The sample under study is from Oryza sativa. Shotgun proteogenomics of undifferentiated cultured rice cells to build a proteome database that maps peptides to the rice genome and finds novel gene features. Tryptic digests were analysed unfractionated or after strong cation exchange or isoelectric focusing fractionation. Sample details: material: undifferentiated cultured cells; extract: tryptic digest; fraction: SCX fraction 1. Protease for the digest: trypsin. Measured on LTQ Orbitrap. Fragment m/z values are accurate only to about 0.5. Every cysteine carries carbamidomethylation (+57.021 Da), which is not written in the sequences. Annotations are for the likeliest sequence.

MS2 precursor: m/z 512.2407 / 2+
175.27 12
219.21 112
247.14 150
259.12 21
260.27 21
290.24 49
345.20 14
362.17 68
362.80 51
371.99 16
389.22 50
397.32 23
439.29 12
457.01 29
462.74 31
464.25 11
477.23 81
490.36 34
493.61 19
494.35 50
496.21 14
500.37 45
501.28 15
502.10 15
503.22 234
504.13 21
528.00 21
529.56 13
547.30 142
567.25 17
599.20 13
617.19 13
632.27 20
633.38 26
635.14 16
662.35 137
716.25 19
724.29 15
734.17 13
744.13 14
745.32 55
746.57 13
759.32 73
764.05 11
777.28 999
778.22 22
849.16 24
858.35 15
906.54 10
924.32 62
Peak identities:
290.24,y2 +DR
389.22,y3 +V
490.36,y4 +T
547.30,y5 +G
662.35,y6 +D
777.28,y7 +D
924.32,y8 +F
462.74,y8++
247.14,b2 +VF
362.17,b3 +D
477.23,b4 +D
759.32,y7-H2O
219.21,a2
503.22,prec-H2O++
778.22,y7 M+1
Best hit: VFDDGTVDR
Match probability: 99%
PTMs: none
Monoisotopic mass: 1022.4669 Da
Precursor error: -0.0 ppm
Cleavages seen: 7 of 8
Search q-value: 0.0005
Order taken from the database: D8-R9